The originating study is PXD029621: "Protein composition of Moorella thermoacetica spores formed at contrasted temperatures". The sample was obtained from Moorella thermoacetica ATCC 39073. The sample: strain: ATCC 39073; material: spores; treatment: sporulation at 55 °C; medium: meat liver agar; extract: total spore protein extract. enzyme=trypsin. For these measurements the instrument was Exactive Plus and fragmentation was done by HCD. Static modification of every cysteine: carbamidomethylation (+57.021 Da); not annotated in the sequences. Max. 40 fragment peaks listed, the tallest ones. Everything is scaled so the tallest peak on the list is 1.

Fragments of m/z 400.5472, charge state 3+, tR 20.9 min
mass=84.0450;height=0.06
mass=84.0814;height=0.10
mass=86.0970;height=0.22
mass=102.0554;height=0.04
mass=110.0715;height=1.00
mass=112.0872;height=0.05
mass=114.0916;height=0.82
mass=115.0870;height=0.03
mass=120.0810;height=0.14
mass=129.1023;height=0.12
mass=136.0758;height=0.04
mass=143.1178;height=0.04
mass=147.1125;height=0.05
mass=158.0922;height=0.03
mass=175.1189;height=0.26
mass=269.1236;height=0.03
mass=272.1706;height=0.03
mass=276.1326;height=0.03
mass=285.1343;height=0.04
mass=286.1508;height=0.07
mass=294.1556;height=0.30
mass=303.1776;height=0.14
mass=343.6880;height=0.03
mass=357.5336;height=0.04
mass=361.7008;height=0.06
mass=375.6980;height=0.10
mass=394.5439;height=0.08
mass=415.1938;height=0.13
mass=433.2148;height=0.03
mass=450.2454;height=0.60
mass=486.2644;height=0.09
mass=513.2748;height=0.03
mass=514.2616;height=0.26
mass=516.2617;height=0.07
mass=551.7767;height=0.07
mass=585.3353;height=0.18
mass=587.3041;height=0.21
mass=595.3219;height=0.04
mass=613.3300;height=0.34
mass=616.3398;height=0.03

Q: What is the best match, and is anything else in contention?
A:
1) EREVVHFQR: very strong

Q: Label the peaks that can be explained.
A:
ion	m/z
E-18 immonium	84.0450
a1	102.0554
H immonium	110.0715
R-17 immonium	112.0872
F immonium	120.0810
y1-17	158.0922
y1	175.1189
b2-17	269.1236
int(FQ)	276.1326
int(HF)	285.1343
b2	286.1508
y4^2+	294.1556
y2	303.1776
y5^2+	343.6880
y8^3+	357.5336
b6^2+	375.6980
precursor-18^3+	394.5439
b3	415.1938
y3-17	433.2148
y3	450.2454
a4	486.2644
b4	514.2616
a5	585.3353
y4	587.3041
b5-18	595.3219
b5	613.3300